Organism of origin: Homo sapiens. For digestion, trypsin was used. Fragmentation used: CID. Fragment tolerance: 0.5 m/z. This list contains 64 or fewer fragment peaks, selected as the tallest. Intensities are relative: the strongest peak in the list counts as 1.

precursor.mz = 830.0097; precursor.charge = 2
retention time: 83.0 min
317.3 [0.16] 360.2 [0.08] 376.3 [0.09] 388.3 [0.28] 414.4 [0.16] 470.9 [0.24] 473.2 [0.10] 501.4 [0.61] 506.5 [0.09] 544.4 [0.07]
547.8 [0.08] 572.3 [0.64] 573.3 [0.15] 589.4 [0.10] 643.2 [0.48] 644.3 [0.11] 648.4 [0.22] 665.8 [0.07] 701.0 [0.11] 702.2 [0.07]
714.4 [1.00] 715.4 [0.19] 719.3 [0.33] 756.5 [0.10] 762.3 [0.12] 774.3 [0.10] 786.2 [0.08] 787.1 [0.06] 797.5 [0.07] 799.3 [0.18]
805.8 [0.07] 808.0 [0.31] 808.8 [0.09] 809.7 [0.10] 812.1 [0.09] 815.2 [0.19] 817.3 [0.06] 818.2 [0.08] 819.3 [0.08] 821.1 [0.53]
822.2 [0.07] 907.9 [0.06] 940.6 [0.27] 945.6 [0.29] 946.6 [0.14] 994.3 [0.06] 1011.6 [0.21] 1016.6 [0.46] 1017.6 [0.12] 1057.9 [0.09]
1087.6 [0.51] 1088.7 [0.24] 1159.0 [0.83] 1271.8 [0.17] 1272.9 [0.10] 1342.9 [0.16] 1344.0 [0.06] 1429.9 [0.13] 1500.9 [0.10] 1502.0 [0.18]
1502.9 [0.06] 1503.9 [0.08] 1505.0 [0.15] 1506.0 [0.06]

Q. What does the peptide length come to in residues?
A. A total of 15 residues.

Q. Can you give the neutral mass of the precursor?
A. 1658.005 Da. Working: subtract the proton mass 1.00728 from the m/z, then multiply by 2.

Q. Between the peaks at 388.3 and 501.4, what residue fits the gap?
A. The match is leucine or isoleucine (L/I): gap 113.1, residue mass 113.1.

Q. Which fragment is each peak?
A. 648.4: y6 | 719.3: y7 | 945.6: y9 | 1016.6: y10 | 1087.6: y11 | 1159.0: y12 | 1271.8: y13 | 1342.9: y14 | 317.3: b1 | 388.3: b2 | 501.4: b3 | 572.3: b4 | 643.2: b5 | 714.4: b6 | 940.6: b8 | 1011.6: b9 | 360.2: a2 or y7++ | 473.2: a3 or y9++ | 821.1: precursor-H2O++ | 573.3: b4 isotope | 644.3: b5 isotope | 715.4: b6 isotope | 946.6: y9 isotope | 1017.6: y10 isotope | 1088.7: y11 isotope | 1272.9: y13 isotope | 1344.0: y14 isotope

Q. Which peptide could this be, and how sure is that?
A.
  [TMT6plex]-SALAAAILATTLTGR (99%)

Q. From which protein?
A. Centrosomal protein of 89 kDa (CEP89, Q96ST8), residues 50 to 64.

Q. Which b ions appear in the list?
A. b1, b2, b3, b4, b5, b6, b8 and b9.

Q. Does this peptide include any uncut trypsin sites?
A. The peptide contains none.